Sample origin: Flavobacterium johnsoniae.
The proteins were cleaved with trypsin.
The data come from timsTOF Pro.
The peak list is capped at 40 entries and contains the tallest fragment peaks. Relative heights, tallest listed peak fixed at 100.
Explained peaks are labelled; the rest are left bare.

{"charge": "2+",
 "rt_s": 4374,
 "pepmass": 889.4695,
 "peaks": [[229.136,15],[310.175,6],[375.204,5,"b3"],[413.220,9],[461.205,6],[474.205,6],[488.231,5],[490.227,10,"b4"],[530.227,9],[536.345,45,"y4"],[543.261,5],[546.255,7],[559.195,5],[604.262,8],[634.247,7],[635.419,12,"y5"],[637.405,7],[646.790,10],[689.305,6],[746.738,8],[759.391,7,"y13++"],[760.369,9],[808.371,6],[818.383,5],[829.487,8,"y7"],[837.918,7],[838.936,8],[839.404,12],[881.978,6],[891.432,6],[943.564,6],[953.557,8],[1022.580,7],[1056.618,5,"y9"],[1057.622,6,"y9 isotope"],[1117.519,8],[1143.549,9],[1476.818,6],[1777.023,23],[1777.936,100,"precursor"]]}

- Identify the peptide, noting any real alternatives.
  LFNDMTNLGHVYIIK, almost certain, 99%